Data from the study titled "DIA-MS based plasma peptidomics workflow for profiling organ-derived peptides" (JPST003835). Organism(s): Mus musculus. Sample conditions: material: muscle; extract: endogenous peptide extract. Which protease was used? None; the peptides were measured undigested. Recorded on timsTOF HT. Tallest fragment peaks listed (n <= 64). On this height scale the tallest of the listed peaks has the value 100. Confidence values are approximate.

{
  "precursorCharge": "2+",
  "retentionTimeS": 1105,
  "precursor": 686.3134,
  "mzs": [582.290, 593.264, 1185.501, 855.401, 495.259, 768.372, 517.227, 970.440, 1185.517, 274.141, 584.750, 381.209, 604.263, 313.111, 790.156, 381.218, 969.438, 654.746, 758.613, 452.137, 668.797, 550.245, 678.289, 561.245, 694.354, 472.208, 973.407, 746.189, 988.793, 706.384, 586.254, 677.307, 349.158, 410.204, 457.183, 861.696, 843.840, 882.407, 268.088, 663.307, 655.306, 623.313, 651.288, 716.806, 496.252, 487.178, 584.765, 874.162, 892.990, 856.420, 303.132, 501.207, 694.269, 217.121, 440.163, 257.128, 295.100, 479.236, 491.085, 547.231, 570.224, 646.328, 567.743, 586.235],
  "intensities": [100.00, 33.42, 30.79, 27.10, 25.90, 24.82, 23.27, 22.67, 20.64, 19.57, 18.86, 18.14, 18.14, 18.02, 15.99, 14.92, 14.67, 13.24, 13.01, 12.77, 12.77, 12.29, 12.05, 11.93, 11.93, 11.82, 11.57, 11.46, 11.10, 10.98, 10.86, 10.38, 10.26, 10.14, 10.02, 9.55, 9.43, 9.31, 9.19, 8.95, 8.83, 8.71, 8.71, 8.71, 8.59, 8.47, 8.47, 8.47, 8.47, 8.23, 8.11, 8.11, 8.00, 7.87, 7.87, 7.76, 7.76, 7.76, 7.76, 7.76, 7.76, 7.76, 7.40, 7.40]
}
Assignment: SVSENSWSNFKS
Assignment confidence: near certain, 99%
Modifications: none
Elemental formula: C59H86N16O22
Calculated mass: 1370.6103 Da
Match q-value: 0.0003
Residues whose order the peaks leave open: S1-V2, F10-S12
Ions assigned: 217.121 y2-17, 274.141 b3, 381.209 y3, 495.259 y4, 517.227 b5, 582.290 y5, 584.750 y10-17^2, 586.254 b6-18, 593.264 y10^2, 604.263 b6, 677.307 precursor-18^2, 768.372 y6, 855.401 y7, 969.438 y8, 973.407 b9-18, 1185.517 y10